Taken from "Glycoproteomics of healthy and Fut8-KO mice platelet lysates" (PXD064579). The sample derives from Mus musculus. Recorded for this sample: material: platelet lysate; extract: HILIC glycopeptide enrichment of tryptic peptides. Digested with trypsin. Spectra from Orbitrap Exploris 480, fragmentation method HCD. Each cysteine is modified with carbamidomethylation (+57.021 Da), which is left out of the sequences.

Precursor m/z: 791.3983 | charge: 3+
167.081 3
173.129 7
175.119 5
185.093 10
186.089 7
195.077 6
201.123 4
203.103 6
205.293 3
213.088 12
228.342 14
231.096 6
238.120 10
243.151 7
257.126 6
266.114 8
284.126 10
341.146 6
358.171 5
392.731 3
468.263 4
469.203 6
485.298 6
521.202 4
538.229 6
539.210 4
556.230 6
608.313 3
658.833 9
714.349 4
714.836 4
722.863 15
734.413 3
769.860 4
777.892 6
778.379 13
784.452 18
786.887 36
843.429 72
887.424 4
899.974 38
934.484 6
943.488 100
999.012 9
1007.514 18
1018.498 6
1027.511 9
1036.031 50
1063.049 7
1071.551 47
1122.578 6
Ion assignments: 943.49 y16 2+; 843.43 y14 2+; 1036.03 y18 2+; 1071.55 y19 2+; 899.97 y15 2+; 786.89 y13 2+; 784.45 y6; 1007.51 y17 2+; 722.86 y12 2+; 778.38 y13-NH3 2+; 213.09 b2-H2O; 284.13 b3-H2O; 658.83 y11 2+; 1027.51 y18-NH3 2+; 999.01 y17-NH3 2+; 243.15 y4 2+; 173.13 internal SL-CO; 1063.05 y19-NH3 2+; 186.09 internal GQ; 341.15 b4-H2O; 231.10 b2; 934.48 y16-H2O 2+; 556.23 b6-H2O; 469.20 b5-H2O; 257.13 internal QQ; 777.89 y13-H2O 2+; 203.10 a2; 485.30 y4; 358.17 internal QQT; 175.12 y1; 201.12 internal SL; 468.26 y4-NH3; 714.35 y12-NH3 2+; 392.73 y6 2+; 608.31 y10 2+
Candidate: ETAGQSLLQQTQMGDIWPGRR
Match probability: 99%
PTMs: none | Intensity explained: 86% | Backbone bonds with an ion: 13 of 20 | From protein: Synaptotagmin-like protein 4 (Sytl4, Q9R0Q1) | Organism: Mus musculus | Observed mass: 2371.173 Da | Stretches of unproven order: E1-T2, Q12-D15, I16-W17, P18-R20